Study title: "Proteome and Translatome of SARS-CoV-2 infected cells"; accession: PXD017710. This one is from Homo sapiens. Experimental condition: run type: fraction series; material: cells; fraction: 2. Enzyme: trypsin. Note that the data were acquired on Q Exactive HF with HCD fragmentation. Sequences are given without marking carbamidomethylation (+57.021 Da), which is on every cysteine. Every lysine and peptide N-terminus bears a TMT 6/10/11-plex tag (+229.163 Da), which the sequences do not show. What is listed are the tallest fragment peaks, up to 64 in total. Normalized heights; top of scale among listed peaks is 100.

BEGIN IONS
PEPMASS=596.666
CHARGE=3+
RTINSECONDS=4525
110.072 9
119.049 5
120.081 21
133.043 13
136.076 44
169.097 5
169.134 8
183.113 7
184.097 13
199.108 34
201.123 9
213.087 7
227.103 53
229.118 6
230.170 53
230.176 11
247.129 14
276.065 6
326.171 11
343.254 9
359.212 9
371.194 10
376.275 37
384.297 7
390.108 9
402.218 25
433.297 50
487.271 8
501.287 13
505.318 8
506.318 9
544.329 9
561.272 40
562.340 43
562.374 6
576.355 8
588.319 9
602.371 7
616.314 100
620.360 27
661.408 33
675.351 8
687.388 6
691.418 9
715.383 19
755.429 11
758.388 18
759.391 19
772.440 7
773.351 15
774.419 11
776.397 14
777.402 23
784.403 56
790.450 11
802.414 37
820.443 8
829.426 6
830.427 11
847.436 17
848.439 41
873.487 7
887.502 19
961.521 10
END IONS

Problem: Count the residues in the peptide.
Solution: It has 13 residues.

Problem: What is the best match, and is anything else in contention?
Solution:
  GDVDVSVPEVEGK	99%

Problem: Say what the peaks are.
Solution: 230.170 tag ion, 326.171 VPE internal, 376.275 y1, 402.218 b2, 433.297 y2, 501.287 b3, 544.329 y3-H2O, 562.340 y3, 588.319 a4, 616.314 b4, 661.408 y4, 687.388 a5, 715.383 b5, 772.440 y5-H2O, 774.419 a6, 784.403 b6-H2O, 790.450 y5, 802.414 b6, 887.502 y6

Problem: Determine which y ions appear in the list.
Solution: y1, y2, y3, y4, y5 and y6.

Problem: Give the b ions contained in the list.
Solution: b2, b3, b4, b5 and b6.